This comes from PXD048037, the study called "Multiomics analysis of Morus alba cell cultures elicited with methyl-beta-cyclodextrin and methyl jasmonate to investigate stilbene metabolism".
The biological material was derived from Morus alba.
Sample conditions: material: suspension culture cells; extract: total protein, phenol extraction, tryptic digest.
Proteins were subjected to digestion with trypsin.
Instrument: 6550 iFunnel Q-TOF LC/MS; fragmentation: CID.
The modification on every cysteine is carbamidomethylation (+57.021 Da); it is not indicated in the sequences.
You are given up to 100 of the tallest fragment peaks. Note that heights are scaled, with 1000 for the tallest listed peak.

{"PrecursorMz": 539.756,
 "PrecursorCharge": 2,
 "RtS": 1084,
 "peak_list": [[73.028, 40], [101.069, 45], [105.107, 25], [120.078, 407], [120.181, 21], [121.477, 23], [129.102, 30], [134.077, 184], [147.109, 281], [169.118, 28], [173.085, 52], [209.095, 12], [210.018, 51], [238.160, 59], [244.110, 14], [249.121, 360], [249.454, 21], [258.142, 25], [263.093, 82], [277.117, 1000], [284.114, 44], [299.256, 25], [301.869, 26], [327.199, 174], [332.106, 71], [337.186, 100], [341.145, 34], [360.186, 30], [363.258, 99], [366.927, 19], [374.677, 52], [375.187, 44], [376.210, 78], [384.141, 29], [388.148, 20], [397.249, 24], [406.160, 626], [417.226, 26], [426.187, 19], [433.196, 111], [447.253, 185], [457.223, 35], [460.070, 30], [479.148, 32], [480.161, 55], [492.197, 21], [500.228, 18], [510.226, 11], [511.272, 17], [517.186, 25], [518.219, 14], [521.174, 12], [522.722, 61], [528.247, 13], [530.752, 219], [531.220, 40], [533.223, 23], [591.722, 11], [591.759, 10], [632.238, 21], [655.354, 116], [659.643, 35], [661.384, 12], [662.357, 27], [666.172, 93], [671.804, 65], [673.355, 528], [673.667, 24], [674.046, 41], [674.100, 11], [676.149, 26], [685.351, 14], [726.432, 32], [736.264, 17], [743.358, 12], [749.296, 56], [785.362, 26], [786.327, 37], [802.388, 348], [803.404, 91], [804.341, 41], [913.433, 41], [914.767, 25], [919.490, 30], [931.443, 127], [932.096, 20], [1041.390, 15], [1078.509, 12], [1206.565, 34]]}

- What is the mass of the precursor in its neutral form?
  It is 1077.497 Da, since (m/z − 1.00728) × 2 gives that value.

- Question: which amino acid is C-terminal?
  Lysine (K).

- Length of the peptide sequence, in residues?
  Its length is 9 residues.

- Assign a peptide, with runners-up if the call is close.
  FEEPEATQK (98%)

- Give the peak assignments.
  immonium Q (101.069); immonium F (120.078); y1-H2O (129.102); a2 (249.121); y2-NH3 (258.142); b2 (277.117); y6++ (337.186); b3-H2O (388.148); b3 (406.160); y4 (447.253); y8-H2O++ (457.223); parent-H2O++ (530.752); y6-H2O (655.354); y6 (673.355); y7-NH3 (785.362); b7-H2O (786.327); y7 (802.388); b7 (804.341); y8-H2O (913.433); y8 (931.443); parent (1078.509)